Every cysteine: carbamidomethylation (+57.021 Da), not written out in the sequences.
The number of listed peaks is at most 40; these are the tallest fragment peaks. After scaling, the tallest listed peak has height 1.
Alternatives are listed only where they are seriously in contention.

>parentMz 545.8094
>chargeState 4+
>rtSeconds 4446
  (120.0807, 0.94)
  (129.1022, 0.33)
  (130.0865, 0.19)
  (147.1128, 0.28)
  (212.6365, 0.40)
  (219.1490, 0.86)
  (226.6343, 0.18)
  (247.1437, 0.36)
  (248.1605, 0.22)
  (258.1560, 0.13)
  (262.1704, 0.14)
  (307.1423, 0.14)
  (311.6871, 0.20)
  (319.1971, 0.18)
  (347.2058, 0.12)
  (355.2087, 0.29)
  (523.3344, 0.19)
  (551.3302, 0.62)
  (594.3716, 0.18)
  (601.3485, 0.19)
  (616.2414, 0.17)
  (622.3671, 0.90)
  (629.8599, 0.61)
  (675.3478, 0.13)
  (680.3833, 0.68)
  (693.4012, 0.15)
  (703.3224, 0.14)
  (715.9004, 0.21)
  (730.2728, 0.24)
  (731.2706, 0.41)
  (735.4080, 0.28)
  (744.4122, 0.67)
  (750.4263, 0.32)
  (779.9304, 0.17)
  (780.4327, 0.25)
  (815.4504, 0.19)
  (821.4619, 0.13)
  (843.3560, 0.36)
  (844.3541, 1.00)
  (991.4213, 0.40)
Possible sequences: {"TRPPVAAGATGLAQRALTEATK": 0.99}
Mods: none
Molecular formula: C93H162N30O30
Calculated mass: 2179.2073 Da
Taxon: Trichoplusia ni
Measured neutral mass: 2179.208 Da
Order taken from the database: T1-R2, L12-E19
Explained peaks:
129.1022	y1-18
130.0865	y1-17
147.1128	y1
226.6343	b4^2+
248.1605	y2
258.1560	b2
311.6871	b6^2+
319.1971	y3
347.2058	b7^2+
355.2087	b3
523.3344	a5
551.3302	b5
594.3716	a6
601.3485	y11^2+
622.3671	b6
629.8599	y12^2+
680.3833	y13^2+
693.4012	b7
715.9004	y14^2+
735.4080	y15-18^2+
744.4122	y15^2+
750.4263	b8
779.9304	y16^2+
780.4327	y16^2+ iso1
815.4504	y17^2+
821.4619	b9

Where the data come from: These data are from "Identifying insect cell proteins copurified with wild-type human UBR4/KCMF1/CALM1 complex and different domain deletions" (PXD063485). The sample originates from Trichoplusia ni. Recorded for this sample: strain: High Five cells; material: purified recombinant human UBR4/KCMF1/CALM1 complex with copurified insect proteins; extract: HisTrap affinity and size-exclusion purification. Peptides were produced with trypsin as the protease. Data were collected with HCD fragmentation on Orbitrap Exploris 480.